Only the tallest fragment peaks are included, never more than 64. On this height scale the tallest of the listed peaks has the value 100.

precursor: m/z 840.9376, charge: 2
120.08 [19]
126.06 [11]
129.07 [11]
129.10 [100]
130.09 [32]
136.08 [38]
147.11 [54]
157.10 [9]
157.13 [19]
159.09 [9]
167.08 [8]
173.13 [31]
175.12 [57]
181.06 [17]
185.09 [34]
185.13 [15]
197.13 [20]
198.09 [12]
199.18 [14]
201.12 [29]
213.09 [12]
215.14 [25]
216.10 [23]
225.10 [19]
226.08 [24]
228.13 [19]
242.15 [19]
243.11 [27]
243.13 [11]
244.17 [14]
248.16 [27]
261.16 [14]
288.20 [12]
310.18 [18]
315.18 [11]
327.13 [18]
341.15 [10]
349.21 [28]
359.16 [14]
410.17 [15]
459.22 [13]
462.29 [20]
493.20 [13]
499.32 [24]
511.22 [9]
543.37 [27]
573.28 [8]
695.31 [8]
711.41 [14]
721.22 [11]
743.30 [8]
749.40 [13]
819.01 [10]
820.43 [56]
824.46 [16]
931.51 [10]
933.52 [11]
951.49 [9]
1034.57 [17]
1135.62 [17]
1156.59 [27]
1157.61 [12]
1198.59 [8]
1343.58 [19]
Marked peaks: y_1-H2O at 129.10, y_1-NH3 at 130.09, y_1 at 147.11, b_2-H2O at 225.10, b_2-NH3 at 226.08, b_2 at 243.11, y_2 at 248.16, b_3-NH3 at 327.13, y_3 at 349.21, internal ATAD at 359.16, y_4 at 462.29, y_7 at 749.40, y_8 at 820.43, y_9 at 933.52, y_10 at 1034.57, y_11 at 1135.62
Interpretation: QNTTTTTIATADITTK
Probability correct: 0.99
PTMs: none; Elemental formula: C69H121N19O29; Error: +1.7 ppm; Backbone bonds with an ion: 10 of 15; From protein: Tumor protein d52, putative (G4M0I5); Species: Schistosoma mansoni

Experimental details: Sample source (organism): Schistosoma mansoni. Experimental condition: material: male posterior third (back end); time: adult, 45 days after mouse infection; sex: male. The protein sample was treated with trypsin for digestion.